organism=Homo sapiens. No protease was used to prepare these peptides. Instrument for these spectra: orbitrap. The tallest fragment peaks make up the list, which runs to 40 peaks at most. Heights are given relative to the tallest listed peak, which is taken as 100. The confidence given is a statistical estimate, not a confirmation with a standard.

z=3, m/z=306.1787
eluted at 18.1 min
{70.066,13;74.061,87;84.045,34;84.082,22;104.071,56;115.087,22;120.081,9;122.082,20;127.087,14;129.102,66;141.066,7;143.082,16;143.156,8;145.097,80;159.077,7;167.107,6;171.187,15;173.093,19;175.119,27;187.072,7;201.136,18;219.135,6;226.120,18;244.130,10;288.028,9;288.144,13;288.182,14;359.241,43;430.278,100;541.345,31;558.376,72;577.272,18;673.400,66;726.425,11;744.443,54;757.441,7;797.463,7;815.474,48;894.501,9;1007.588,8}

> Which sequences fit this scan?
TAADKAAIR, 0.99

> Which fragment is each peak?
{"74.061": "a(1)", "84.082": "imm K-17", "115.087": "internal-AA-28", "143.082": "internal-AA", "145.097": "a(2)", "159.077": "internal-AD-28", "173.093": "b(2)", "175.119": "y(1)", "187.072": "internal-AD", "226.120": "b(3)-18", "244.130": "b(3)", "359.241": "y(3)", "430.278": "y(4)", "541.345": "y(5)-17", "558.376": "y(5)", "673.400": "y(6)", "726.425": "y(7)-18", "744.443": "y(7)", "797.463": "y(8)-18", "815.474": "y(8)"}